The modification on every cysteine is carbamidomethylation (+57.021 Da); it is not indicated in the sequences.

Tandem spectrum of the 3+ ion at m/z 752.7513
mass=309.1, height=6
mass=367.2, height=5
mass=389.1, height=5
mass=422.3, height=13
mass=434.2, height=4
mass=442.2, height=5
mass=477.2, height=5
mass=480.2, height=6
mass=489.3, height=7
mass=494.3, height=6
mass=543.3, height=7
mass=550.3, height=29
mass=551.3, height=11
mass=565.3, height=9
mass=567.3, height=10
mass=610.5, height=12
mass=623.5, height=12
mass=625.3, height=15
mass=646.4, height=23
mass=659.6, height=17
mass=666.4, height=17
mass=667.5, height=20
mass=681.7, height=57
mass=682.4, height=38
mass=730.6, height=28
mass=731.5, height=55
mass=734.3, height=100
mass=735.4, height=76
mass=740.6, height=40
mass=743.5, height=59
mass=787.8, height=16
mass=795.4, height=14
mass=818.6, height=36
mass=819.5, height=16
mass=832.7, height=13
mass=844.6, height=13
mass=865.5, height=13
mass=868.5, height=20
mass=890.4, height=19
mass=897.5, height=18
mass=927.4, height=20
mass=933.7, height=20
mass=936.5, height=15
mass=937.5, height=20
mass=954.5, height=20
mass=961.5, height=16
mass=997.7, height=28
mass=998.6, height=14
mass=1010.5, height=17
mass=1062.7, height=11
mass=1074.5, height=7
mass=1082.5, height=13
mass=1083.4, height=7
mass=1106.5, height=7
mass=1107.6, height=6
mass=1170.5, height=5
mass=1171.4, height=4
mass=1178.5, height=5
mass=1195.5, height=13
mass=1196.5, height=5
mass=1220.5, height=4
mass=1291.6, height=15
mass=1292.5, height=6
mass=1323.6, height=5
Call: ALGVEQDLALPAIAVIGDQSSGK[Label:2H(4)], probability 0.90
PTMs: a SILAC label on K23; Elemental formula: C98H162[2H]4N26O34; Matched intensity: 23%; Measured neutral mass: 2255.232 Da
What each peak is: {"a5": 442.2, "y6": 625.3, "b13++": 646.4, "b14++": 681.7, "y7": 682.4, "b15++": 731.5, "y8": 795.4, "b9": 897.5, "b10": 1010.5, "b12": 1178.5, "b13": 1291.6, "b13 isotope": 1292.5}

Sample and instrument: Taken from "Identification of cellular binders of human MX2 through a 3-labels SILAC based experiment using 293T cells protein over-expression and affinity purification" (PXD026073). The biological source of the sample is Homo sapiens. Sample conditions: strain: 293T; material: cell lysate; extract: streptavidin affinity purification. The protease used was trypsin. Instrument | LTQ Orbitrap Velos. The fragment scans are low resolution (about ±0.5 m/z).